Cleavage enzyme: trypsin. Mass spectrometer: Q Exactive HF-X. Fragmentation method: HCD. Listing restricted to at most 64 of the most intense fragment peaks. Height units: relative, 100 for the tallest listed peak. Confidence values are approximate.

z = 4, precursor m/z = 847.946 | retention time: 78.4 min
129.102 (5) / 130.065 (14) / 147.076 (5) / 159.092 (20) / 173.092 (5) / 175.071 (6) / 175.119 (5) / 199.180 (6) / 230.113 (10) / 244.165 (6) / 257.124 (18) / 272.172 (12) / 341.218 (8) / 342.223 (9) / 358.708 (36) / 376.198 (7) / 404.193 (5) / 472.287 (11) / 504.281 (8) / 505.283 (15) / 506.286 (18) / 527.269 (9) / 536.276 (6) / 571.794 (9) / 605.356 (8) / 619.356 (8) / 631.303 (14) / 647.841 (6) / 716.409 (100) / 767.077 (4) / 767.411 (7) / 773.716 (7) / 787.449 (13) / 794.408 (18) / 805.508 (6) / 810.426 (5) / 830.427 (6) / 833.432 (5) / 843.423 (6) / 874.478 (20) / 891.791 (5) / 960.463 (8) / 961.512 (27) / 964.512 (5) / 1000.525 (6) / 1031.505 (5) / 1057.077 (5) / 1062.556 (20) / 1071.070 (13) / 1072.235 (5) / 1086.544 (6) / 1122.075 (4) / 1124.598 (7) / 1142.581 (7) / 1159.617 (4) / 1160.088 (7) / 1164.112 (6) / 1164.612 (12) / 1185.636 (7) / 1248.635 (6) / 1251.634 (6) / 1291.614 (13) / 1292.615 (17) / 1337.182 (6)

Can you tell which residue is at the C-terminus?
Residue: arginine (R).

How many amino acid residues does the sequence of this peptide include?
The peptide has 31 residues.

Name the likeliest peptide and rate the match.
SSPLRPTSSSAATTSRPK[+114.0429]TLWTSSAPFSIPR
Conf.: near certain

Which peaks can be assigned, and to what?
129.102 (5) unassigned / 130.065 (14) unassigned / 147.076 (5) a2 / 159.092 (20) immonium W / 173.092 (5) AT internal / 175.071 (6) b2 / 175.119 (5) y1 / 199.180 (6) unassigned / 230.113 (10) SAA internal / 244.165 (6) unassigned / 257.124 (18) unassigned / 272.172 (12) y2 / 341.218 (8) unassigned / 342.223 (9) unassigned / 358.708 (36) y6²⁺ / 376.198 (7) unassigned / 404.193 (5) unassigned / 472.287 (11) y4 / 504.281 (8) unassigned / 505.283 (15) unassigned / 506.286 (18) unassigned / 527.269 (9) b11-H2O²⁺ / 536.276 (6) b11²⁺ / 571.794 (9) b12²⁺ / 605.356 (8) unassigned / 619.356 (8) y5 / 631.303 (14) unassigned / 647.841 (6) unassigned / 716.409 (100) y6 / 767.077 (4) unassigned / 767.411 (7) unassigned / 773.716 (7) unassigned / 787.449 (13) y7 / 794.408 (18) b16²⁺ / 805.508 (6) unassigned / 810.426 (5) unassigned / 830.427 (6) unassigned / 833.432 (5) unassigned / 843.423 (6) unassigned / 874.478 (20) y8 / 891.791 (5) b25³⁺ / 960.463 (8) unassigned / 961.512 (27) y9 / 964.512 (5) unassigned / 1000.525 (6) unassigned / 1031.505 (5) unassigned / 1057.077 (5) unassigned / 1062.556 (20) y10 / 1071.070 (13) b20²⁺ / 1072.235 (5) unassigned / 1086.544 (6) unassigned / 1122.075 (4) unassigned / 1124.598 (7) unassigned / 1142.581 (7) b12 / 1159.617 (4) y20²⁺ / 1160.088 (7) unassigned / 1164.112 (6) b21²⁺ / 1164.612 (12) b21²⁺ iso1 / 1185.636 (7) unassigned / 1248.635 (6) y11 / 1251.634 (6) unassigned / 1291.614 (13) unassigned / 1292.615 (17) unassigned / 1337.182 (6) b25²⁺